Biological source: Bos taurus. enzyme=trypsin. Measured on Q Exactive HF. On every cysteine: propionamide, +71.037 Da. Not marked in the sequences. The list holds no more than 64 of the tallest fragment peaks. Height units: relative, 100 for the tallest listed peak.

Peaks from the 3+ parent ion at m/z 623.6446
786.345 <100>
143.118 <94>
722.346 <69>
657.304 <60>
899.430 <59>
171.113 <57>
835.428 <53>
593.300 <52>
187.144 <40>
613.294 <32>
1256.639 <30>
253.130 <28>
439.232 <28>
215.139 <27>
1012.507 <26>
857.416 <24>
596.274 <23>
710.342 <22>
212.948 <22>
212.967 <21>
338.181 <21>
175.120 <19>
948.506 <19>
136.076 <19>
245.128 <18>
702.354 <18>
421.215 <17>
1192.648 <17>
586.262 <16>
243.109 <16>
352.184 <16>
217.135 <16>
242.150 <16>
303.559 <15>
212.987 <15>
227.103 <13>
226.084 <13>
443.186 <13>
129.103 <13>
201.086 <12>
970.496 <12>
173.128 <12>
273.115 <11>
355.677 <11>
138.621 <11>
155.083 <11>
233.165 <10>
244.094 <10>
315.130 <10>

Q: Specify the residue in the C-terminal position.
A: The residue is arginine (R).

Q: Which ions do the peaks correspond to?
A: 175.12 (y1+) | 338.18 (y2+) | 439.23 (y3+) | 586.26 (y4+) | 657.30 (y5+) | 786.35 (y6+) | 899.43 (y7+) | 1012.51 (y8+) | 1256.64 (y10+) | 171.11 (b2+) | 242.15 (b3+) | 613.29 (b6+) | 710.34 (b7+) | 857.42 (b8+) | 970.50 (b9+) | 421.22 (y3-H2O+) | 593.30 (y5-CH4SO+) | 722.35 (y6-CH4SO+) | 835.43 (y7-CH4SO+) | 596.27 (b6-NH3+) | 143.12 (a2+) | 201.09 (internal-AE) | 217.14 (internal-PF-CO) | 226.08 (internal-EN-H2O) | 243.11 (internal-NQ) | 244.09 (internal-EN) | 245.13 (internal-PF) | 315.13 (internal-AEN) | 443.19 (internal-AENQ) | 136.08 (imm. Y)

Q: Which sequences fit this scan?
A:
  AVAENQPFLIEAM(ox)TYR [99%]

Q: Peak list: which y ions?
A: y1, y2, y3, y4, y5, y6, y7, y8 and y10.

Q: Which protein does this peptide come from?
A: 2-oxoisovalerate dehydrogenase subunit alpha, mitochondrial (BCKDHA, P11178), residues 327 to 342.

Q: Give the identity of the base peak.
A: m/z 786.345 is due to y6+, that is, the last 6 residues (EAMTYR), charge 1+.